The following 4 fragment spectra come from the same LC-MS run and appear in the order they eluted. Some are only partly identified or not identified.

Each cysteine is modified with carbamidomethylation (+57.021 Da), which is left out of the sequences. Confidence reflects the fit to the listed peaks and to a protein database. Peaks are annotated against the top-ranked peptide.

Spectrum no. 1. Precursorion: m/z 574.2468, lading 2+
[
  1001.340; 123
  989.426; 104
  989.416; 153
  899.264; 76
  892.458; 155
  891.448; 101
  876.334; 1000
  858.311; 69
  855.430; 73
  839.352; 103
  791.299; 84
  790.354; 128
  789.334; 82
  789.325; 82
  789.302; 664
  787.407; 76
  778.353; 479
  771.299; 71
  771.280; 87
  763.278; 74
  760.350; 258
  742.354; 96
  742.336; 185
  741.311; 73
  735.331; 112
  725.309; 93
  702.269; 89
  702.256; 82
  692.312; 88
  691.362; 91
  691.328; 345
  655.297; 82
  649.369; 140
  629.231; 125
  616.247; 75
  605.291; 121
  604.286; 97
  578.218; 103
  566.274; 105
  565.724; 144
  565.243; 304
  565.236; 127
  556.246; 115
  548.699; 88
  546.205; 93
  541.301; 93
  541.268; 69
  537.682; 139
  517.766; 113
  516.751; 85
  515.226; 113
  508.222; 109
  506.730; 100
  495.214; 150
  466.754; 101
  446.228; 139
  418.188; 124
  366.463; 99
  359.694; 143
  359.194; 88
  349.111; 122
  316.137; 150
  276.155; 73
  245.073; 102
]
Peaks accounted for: y8 at 876.33; y7 at 789.30; y8-H3PO4 at 778.35; y7-H3PO4 at 691.33; precursor-H2O 2+ at 565.24; y9 at 989.42; y9 2+ at 495.21; b5 at 446.23; y9-H3PO4 at 891.45; y6-H3PO4 at 604.29; y6 at 702.27; b4 at 359.19; y2 at 276.16; y7-H2O at 771.30
Leading candidate: SALSSSTS[Phospho]AEK
Estimated confidence: 45%
Other possibilities: SALSSS[Phospho]TSAEK (30%); SALSSST[Phospho]SAEK (20%)

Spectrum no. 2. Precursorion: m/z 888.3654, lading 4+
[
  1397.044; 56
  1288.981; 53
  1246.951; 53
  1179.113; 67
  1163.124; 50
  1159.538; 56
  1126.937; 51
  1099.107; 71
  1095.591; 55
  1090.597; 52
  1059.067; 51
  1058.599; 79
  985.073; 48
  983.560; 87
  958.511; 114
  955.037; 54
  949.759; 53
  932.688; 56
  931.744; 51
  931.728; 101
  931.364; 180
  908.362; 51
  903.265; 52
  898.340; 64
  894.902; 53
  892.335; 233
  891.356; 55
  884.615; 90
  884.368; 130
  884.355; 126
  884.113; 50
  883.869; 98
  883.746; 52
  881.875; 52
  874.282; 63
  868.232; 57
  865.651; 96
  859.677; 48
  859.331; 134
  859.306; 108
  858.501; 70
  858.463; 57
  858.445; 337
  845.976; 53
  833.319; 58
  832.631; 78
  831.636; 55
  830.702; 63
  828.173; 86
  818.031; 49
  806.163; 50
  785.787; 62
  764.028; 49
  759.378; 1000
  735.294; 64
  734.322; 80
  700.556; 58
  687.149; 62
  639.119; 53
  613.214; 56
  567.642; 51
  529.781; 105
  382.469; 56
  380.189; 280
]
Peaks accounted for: -
Leading candidate: unknown

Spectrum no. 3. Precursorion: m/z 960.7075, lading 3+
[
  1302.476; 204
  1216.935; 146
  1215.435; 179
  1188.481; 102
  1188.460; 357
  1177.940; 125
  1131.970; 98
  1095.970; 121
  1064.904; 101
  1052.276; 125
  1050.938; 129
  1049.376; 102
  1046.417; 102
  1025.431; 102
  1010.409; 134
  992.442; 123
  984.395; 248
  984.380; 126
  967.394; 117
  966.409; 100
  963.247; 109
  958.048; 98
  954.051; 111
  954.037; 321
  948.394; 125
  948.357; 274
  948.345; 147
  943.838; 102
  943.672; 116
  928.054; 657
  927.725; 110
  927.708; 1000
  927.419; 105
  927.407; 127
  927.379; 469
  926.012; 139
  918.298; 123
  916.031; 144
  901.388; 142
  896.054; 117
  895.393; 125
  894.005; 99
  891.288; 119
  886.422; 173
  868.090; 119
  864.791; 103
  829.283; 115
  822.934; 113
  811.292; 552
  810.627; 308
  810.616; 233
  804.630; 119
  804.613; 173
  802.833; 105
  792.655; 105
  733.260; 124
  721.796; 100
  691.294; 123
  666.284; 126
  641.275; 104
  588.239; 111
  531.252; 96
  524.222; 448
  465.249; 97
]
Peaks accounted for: precursor-H3PO4 3+ at 928.05
Leading candidate: DDQLICVNENGGCEQYCS[Phospho]DHTGTK
Estimated confidence: 25%
Other possibilities: ATAVETEACQPTDASWES[Phospho]GGGGDDEMK selected as M+1 (10%)

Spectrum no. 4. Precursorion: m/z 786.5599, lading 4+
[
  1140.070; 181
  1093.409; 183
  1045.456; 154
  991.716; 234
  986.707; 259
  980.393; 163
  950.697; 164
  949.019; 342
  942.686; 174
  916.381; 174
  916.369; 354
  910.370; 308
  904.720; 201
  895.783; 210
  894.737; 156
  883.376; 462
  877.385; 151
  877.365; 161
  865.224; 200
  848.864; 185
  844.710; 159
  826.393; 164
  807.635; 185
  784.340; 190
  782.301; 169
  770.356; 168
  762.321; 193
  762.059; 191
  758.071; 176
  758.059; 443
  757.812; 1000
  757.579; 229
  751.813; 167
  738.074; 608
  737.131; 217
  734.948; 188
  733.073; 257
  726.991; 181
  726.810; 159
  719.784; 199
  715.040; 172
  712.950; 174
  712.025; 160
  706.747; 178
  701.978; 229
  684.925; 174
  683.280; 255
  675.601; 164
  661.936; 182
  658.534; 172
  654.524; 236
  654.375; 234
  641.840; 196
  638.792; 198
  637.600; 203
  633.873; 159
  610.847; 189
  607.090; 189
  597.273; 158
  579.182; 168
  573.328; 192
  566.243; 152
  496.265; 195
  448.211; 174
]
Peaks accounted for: -
Leading candidate: unknown

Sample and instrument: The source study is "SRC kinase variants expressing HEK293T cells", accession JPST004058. Sample: Homo sapiens. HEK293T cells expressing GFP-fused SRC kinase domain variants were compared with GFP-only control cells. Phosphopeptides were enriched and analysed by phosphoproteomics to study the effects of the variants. Experimental condition: strain: HEK293T; material: cell lysate; extract: TiO2 phosphopeptide enrichment. The digestion used trypsin.